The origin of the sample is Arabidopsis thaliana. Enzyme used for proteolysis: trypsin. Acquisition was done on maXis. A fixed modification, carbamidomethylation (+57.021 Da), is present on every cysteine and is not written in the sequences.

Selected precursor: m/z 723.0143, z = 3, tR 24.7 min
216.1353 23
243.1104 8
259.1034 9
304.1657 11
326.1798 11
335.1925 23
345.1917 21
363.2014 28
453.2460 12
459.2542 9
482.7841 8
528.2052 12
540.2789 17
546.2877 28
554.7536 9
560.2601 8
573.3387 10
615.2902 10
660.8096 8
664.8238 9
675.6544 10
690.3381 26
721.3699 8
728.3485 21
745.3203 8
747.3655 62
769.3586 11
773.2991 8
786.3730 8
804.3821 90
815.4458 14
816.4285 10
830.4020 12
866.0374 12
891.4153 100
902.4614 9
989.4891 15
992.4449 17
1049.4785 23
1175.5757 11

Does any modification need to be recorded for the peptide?
The answer is no.

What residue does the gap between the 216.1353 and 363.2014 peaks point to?
gap=147.0661; residue=phenylalanine (F); residue mass=147.0684

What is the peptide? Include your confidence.
SKFPLNQSSEGTSGGGSPNSTK
Chance of being right: 99%

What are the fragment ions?
891.42 y10 | 804.38 y9 | 747.37 y8 | 363.20 b3 | 546.29 y5 | 690.34 y7 | 1049.48 y12 | 216.14 b2 | 335.19 y3 | 345.19 b3-H2O | 540.28 PLNQS internal | 992.44 y11 | 989.49 b9 | 815.45 b7 | 453.25 PLNQ internal | 1175.58 b11 | 573.34 b5 | 902.46 b8 | 259.10 SGGG internal | 243.11 NQ internal | 786.37 y9-H2O

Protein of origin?
Microtubule-associated protein 70-3 (MAP70.3, Q9ZUA3), residues 482 to 503; the same sequence is also encoded elsewhere (other genes: 1).

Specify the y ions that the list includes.
y3, y5, y7, y8, y9, y10, y11 and y12.